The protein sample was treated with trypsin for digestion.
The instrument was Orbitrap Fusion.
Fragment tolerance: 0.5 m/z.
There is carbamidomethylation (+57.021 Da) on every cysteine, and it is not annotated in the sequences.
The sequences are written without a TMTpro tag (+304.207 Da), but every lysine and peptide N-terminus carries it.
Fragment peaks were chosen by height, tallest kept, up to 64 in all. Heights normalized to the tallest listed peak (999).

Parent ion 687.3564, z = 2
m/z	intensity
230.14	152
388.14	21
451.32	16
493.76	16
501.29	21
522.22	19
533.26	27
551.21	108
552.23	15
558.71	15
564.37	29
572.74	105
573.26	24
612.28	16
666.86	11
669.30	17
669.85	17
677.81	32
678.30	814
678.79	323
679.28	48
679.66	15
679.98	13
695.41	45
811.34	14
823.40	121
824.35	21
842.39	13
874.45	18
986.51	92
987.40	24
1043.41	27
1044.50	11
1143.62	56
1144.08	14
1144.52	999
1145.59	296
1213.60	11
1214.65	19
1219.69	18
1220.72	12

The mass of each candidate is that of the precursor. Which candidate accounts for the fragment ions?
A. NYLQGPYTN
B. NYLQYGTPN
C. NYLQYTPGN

It is B, NYLQYGTPN.

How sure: near certain
Peak labels:
m/z 1144.52: b7
m/z 678.30: precursor-H2O++
m/z 1145.59: b7 M+1
m/z 230.14: y2
m/z 823.40: b4
m/z 551.21: y5
m/z 986.51: b5
m/z 695.41: b3
m/z 564.37: b2-H2O
m/z 533.26: y5-H2O
m/z 1043.41: b6
m/z 987.40: b5 M+1
m/z 824.35: b4 M+1
m/z 388.14: y4
m/z 552.23: y5 M+1
m/z 1044.50: b6 M+1